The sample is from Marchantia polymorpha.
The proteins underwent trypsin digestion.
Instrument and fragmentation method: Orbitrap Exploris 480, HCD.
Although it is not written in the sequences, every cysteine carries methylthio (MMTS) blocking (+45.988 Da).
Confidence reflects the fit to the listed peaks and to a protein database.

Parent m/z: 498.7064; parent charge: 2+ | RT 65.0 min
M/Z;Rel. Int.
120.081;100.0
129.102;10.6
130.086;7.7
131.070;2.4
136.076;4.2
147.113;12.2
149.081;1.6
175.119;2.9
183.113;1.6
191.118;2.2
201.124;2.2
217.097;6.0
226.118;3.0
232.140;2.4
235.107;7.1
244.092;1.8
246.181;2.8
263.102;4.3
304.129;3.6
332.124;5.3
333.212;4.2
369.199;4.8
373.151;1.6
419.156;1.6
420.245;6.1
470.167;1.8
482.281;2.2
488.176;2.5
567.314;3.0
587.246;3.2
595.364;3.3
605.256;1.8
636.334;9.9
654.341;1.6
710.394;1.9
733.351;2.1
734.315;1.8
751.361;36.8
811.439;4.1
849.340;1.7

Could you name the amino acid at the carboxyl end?
Lysine, symbol K.

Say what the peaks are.
mz,ion
120.081,imm. F
129.102,y1-H2O
130.086,y1-NH3
147.113,y1
235.107,a2
246.181,y2
263.102,b2
332.124,b3-H3PO4
333.212,y3
420.245,y4
567.314,y5
636.334,y6-H3PO4
734.315,y6
751.361,y7-H3PO4
849.340,y7

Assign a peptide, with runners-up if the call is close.
FDS[Phospho]FSSVK
Probability: 0.99